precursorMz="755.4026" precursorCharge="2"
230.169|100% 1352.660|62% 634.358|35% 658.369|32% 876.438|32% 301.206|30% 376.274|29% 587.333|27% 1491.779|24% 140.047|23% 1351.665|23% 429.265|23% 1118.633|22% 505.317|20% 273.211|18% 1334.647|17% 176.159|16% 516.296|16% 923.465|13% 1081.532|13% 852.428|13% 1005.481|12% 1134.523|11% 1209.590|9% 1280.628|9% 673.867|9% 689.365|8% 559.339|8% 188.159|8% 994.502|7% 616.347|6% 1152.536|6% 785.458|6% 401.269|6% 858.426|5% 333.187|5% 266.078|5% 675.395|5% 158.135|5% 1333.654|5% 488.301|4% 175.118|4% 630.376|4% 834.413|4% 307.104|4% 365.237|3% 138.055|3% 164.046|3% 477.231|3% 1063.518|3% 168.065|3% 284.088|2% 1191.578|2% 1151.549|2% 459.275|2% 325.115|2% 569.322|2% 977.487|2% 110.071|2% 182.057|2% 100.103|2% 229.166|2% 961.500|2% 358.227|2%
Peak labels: 376.274 y1, 505.317 y2, 634.358 y3, 852.428 y4, 923.465 y5, 994.502 y6, 1081.532 y7, 1209.590 y8, 301.206 b1, 429.265 b2, 516.296 b3, 587.333 b4, 658.369 b5, 876.438 b6, 1005.481 b7, 1134.523 b8, 616.347 y3-H2O, 834.413 y4-H2O, 1063.518 y7-H2O, 1191.578 y8-H2O, 569.322 b4-H2O, 858.426 b6-H2O, 273.211 a1, 401.269 a2, 488.301 a3, 559.339 a4, 630.376 a5, 977.487 a7, 230.169 tag ion
Peptide: [+229.1629]-AQSAAW[+31.9898]EEK[+229.1629] - 0.90
Modifications: a TMT 6/10/11-plex tag on the N-terminus, dioxidation on W6 and a TMT 6/10/11-plex tag on K9; Chemical formula: C60[13C]8H106N14[15N]2O22; Error: +2.0 ppm; Backbone bonds with an ion: 8 of 8; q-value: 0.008; Source protein: Uncharacterized protein (NEMVEDRAFT_v1g233305, A7SK16); Protein positions: 332-340; Neutral mass: 1508.791 Da; Stretches of unproven order: none

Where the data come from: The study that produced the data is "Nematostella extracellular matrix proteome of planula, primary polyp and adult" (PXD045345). The sample derives from Nematostella vectensis. enzyme=trypsin. Instrument for these spectra: Q Exactive.